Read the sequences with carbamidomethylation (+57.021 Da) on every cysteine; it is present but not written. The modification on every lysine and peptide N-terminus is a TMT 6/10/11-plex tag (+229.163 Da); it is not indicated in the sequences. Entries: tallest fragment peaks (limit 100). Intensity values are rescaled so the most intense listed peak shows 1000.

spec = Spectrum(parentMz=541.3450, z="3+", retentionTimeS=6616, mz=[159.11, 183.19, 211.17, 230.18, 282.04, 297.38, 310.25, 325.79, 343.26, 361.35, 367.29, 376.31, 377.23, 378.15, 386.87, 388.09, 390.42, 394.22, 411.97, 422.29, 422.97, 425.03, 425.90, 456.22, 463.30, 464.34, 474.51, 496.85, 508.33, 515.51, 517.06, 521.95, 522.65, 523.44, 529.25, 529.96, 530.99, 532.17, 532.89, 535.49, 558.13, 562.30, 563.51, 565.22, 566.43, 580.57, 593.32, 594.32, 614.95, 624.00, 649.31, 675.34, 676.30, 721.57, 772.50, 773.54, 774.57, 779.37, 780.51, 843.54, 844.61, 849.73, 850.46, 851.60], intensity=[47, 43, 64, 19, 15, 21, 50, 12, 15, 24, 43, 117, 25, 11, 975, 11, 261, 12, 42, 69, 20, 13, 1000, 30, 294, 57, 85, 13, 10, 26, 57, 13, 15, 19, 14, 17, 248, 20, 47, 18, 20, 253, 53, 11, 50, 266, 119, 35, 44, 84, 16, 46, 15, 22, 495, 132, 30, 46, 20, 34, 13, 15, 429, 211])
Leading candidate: LLHWAPLVSK
Conf.: 0.99
Other candidates: none
Calculated mass: 1621.0121 Da; Error: +0.6 ppm; Intensity explained: 86%; Cleavages seen: 8 of 9; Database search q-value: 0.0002; Protein: Translation initiation factor eIF2B subunit gamma (PAPYR_3727, A0ABQ8ULD3)
Explained peaks: Imm-W (159.11), y1 (376.31), y1 M+1 (377.23), y5^2 (386.87), b4^2 (390.42), y6^2 (422.29), b5^2 (425.90), b2 (456.22), y2 (463.30), y2 M+1 (464.34), b6^2 (474.51), y7^2 (515.51), b7^2 (530.99), y3 (562.30), b8^2 (580.57), b3 (593.32), b3 M+1 (594.32), b9^2 (624.00), y4 (675.34), y4 M+1 (676.30), y5 (772.50), y5 M+1 (773.54), b4 (779.37), b4 M+1 (780.51), y6 (843.54), y6 M+1 (844.61), b5 (850.46), b5 M+1 (851.60)

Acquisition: The sample was sourced from Paratrimastix pyriformis. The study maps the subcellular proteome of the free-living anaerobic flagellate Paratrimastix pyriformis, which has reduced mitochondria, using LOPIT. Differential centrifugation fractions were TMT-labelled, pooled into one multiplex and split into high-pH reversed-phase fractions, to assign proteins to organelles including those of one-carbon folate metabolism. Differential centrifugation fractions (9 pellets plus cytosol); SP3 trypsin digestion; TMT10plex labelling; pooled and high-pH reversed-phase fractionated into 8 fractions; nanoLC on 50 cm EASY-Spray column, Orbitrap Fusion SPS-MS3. The sample: material: cells; tmt channels: differential centrifugation subcellular fractions (LOPIT). Proteins were digested with trypsin. Fragmentation was carried out by CID, with Orbitrap Fusion as the instrument. The fragment scans are low resolution (about ±0.5 m/z).